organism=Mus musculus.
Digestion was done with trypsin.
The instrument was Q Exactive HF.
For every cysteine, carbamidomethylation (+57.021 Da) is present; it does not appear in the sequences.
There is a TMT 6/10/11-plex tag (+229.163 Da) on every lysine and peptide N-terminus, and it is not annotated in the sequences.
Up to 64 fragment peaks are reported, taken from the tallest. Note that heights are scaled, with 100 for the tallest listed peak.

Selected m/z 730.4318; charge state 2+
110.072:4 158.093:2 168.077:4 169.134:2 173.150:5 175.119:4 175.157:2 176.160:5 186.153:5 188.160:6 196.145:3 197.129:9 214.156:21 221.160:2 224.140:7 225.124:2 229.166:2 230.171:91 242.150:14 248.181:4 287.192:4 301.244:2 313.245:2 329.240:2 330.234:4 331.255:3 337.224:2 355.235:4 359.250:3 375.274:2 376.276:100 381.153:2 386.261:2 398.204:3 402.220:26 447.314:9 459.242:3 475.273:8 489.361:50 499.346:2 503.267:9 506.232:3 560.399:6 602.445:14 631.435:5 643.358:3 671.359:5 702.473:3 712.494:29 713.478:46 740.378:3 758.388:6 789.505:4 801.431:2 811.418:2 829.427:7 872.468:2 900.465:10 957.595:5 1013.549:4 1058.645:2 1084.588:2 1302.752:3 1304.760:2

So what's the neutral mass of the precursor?
Mass (neutral) 1458.849 Da, computed as (m/z − 1.00728) × 2.

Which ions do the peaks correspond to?
- y1 +K, 376.28
- y2 +A, 447.31
- y3 +L, 560.40
- y4 +A, 631.44
- y5 +A, 702.47
- y6 +S, 789.51
- y8 +PA, 957.60
- y9 +T, 1058.65
- b1 +G, 287.19
- b2 +D, 402.22
- b3 +T, 503.27
- b5 +PA, 671.36
- b6 +S, 758.39
- b7 +A, 829.43
- b8 +A, 900.47
- b9 +L, 1013.55
- b10 +A, 1084.59
- y1-NH3, 359.25
- b6-H2O, 740.38
- b7-H2O, 811.42
- a3, 475.27
- a5, 643.36
- a7, 801.43
- a8, 872.47
- internal PASAA, 398.20
- whole tag, 230.17

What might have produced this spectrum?
1. GDTPASAALAK [very strong]

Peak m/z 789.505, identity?
mz=789.505; ion=y6; description=the last 6 residues (SAALAK), charge 1+

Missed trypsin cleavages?
No site was missed.